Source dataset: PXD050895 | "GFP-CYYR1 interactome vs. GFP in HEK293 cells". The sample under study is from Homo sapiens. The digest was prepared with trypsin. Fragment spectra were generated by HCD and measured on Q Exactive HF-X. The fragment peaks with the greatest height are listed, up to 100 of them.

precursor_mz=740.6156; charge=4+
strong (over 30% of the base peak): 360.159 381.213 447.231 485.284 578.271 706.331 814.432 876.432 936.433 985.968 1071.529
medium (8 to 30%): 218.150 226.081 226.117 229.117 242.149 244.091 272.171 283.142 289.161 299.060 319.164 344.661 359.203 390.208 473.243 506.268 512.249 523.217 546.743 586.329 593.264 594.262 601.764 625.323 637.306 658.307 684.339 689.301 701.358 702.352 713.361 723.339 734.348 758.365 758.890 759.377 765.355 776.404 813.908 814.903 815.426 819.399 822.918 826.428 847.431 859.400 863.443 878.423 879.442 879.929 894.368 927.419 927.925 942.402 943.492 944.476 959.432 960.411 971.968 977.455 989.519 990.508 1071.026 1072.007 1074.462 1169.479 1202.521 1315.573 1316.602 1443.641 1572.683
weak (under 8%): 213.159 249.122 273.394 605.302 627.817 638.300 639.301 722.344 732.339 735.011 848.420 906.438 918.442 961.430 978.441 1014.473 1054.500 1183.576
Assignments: y2 +NR (289.161) | y3 +T (390.208) | y4 +G (447.231) | y5 +M (578.271) | y6 +Q (706.331) | y7 +L (819.399) | y8 +G (876.432) | y9 +I (989.519) | y14²⁺ (758.890) | y14³⁺ (506.268) | y15²⁺ +Q (822.918) | y17²⁺ +QL (943.492) | b2 +EN (244.091) | b6 (758.365) | b8 +SD (960.411) | b9 +N (1074.462) | b10 +Q (1202.521) | b10²⁺ (601.764) | b11²⁺ +L (658.307) | b12 +Q (1443.641) | b12²⁺ (722.344) | b13 +E (1572.683) | b16²⁺ +GKN (936.433) | b17²⁺ +V (985.968) | b19²⁺ +IG (1071.026) | y6-NH3 (689.301) | y6-H2O²⁺ (344.661) | y8-NH3 (859.400) | y15-H2O²⁺ (813.908) | b2-H2O (226.081) | b5-NH3 (594.262) | b8-H2O (942.402) | b16-H2O²⁺ (927.419) | b16-NH3²⁺ (927.925) | b17-NH3²⁺ (977.455) | int(VI) (213.159) | int(QL) (242.149) | b19²⁺ 13C (1071.529)
Candidates, best first: {"ENPRNFSDNQLQEGKNVIGLQMGTNR": "99%"}
Modifications: none
Share of listed intensity explained: 51%
Bonds covered: 17 of 25
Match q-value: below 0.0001
Taxon: Homo sapiens
Observed mass: 2958.433 Da
Order taken from the database: E1-N2, P3-F6, S7-D8, G14-N16, N25-R26